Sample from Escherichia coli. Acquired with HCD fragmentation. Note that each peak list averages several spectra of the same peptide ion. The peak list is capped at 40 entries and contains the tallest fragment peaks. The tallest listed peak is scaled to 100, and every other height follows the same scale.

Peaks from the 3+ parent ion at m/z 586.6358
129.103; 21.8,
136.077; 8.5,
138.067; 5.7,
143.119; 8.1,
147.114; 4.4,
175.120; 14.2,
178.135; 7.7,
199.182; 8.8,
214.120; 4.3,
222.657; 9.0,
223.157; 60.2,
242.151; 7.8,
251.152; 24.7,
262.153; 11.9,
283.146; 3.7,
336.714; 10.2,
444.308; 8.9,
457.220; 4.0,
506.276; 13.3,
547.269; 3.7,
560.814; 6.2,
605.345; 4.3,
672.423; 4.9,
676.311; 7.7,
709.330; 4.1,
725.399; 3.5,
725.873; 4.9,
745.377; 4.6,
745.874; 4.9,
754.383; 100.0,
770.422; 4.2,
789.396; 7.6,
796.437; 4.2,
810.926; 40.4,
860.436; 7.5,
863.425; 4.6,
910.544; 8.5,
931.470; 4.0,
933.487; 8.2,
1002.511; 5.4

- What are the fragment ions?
  y1+ 175.120; y3+ 444.308; y3++ 222.657; y5+ 672.423; y5++ 336.714; y9++ 560.814; y12++ 725.873; y13++ 754.383; y14++ 810.926; b2+ 251.152; b7+ 709.330; y6-NH3+ 770.422; y7-NH3+ 933.487; y13-H2O++ 745.377; y13-NH3++ 745.874; a2+ 223.157; imm Y 136.077

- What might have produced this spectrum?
  HIGSNEAVYDIDRIR
Reliability: very high
Lower-ranked matches: n/a

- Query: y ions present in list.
  y1, y3, y5, y9, y12, y13 and y14.

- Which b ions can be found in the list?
  b2 and b7.

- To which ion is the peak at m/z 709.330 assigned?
  The signal at m/z 709.330 is annotated b7+: the first 7 residues (HIGSNEA), charge 1+.